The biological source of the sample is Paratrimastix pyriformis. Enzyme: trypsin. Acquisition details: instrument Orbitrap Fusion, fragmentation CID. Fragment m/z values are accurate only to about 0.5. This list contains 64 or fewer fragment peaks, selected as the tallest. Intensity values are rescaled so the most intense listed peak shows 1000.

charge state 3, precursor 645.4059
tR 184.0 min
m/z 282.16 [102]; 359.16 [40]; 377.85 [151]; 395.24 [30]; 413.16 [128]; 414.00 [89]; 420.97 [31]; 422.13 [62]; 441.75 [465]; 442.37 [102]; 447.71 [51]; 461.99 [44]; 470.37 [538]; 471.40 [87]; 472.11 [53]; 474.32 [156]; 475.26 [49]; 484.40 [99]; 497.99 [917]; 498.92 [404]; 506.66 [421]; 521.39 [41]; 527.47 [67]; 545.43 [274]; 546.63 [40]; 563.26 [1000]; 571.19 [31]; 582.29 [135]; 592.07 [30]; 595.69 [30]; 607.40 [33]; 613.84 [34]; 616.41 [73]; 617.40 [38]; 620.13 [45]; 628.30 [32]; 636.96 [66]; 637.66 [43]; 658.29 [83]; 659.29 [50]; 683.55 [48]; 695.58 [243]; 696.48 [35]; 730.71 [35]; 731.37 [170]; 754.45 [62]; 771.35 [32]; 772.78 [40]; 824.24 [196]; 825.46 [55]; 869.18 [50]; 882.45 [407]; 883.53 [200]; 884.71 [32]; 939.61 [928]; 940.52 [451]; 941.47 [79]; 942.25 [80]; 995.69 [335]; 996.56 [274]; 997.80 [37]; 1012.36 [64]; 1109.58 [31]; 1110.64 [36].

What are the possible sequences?
- [TMT6plex]-NILLAAGIPALLADALR 99%

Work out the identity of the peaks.
y9 (939.61), y9++ (470.37), y9 isotope (940.52), b7 (882.45), b8 (995.69), y5 (545.43), b12++ (695.58), b7 isotope (883.53), b15++ (824.24), y4 (474.32), y6 (658.29), y4 isotope (475.26), b4 (683.55)

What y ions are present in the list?
y4, y5, y6 and y9.